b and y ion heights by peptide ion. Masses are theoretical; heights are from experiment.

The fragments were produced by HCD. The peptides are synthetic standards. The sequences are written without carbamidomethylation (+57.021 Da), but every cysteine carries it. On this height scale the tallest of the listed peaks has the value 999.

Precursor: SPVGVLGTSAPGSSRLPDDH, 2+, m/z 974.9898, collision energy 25
(156.077;159) <y1>
(271.104;191) <y2>
(284.160;32) <b3>
(341.182;103) <b4>
(440.250;358) <b5>
(483.183;234) <y4>
(553.334;438) <b6>
(596.267;38) <y5>
(610.356;56) <b7>
(711.404;45) <b8>
(755.368;200) <y15++>
(798.436;125) <b9>
(804.902;49) <y16++>
(833.413;288) <y17++>
(869.473;418) <b10>
(882.947;236) <y18++>
(897.455;417) <b19++>
(931.474;102) <y19++>
(1080.507;999) <y10>
(1151.544;232) <y11>
(1238.576;211) <y12>
(1339.624;112) <y13>
(1396.645;478) <y14>
(1466.796;55) <b16>
(1509.729;163) <y15>
(1678.876;56) <b18>

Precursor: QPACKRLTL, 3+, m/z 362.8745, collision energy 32
(132.102;999) <y1>
(233.150;449) <y2>
(395.734;626) <y6++>
(427.737;368) <b7++>
(431.252;340) <y7++>
(478.261;511) <b8++>
(479.779;199) <y8++>
(502.335;253) <y4>
(630.430;610) <y5>
(790.460;426) <y6>
(861.497;525) <y7>

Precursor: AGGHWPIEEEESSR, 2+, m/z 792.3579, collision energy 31
(129.066;3) <b2>
(175.119;16) <y1>
(262.151;4) <y2>
(323.146;311) <b4>
(349.183;23) <y3>
(478.226;30) <y4>
(509.226;363) <b5>
(538.249;10) <y9++>
(553.749;3) <b10++>
(606.278;20) <b6>
(607.268;29) <y5>
(631.288;42) <y10++>
(699.818;34) <y11++>
(719.362;16) <b7>
(728.329;20) <y12++>
(736.311;37) <y6>
(756.839;10) <y13++>
(848.405;12) <b8>
(865.353;52) <y7>
(977.448;5) <b9>
(978.437;43) <y8>
(1075.490;999) <y9>
(1106.490;6) <b10>
(1261.570;192) <y10>

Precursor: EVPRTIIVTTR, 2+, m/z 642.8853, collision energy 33
(175.119;637) <y1>
(229.118;61) <b2>
(377.214;90) <y3>
(528.830;554) <y9++>
(578.364;999) <y10++>
(589.367;86) <y5>
(702.451;100) <y6>
(803.499;331) <y7>
(809.488;166) <b7>
(908.556;194) <b8>
(1110.652;86) <b10>

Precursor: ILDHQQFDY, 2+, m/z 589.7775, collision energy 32
(182.081;999) <y1>
(227.175;154) <b2>
(297.108;672) <y2>
(304.164;19) <b5++>
(342.202;22) <b3>
(368.193;71) <b6++>
(441.727;15) <b7++>
(444.177;40) <y3>
(479.261;236) <b4>
(499.241;48) <b8++>
(607.320;436) <b5>
(700.294;15) <y5>
(735.378;618) <b6>
(882.447;182) <b7>
(952.380;64) <y7>
(997.474;344) <b8>
(1065.464;55) <y8>

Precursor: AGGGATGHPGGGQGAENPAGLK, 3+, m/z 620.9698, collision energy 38
(129.066;681) <b2>
(147.113;343) <y1>
(186.087;306) <b3>
(243.109;316) <b4>
(260.197;173) <y2>
(314.146;72) <b5>
(317.218;412) <y3>
(388.255;126) <y4>
(410.688;26) <b11++>
(415.194;23) <b6>
(439.199;25) <b12++>
(485.308;999) <y5>
(599.351;390) <y6>
(609.274;84) <b8>
(626.818;330) <y14++>
(695.347;56) <y15++>
(723.858;65) <y16++>
(728.394;323) <y7>
(774.382;98) <y17++>
(799.431;124) <y8>
(809.900;67) <y18++>
(820.370;60) <b11>
(838.411;78) <y19++>
(856.452;373) <y9>
(866.922;80) <y20++>
(877.391;93) <b12>
(895.432;157) <y21++>
(1041.532;38) <y11>
(1098.554;66) <y12>
(1155.575;139) <y13>
(1252.628;643) <y14>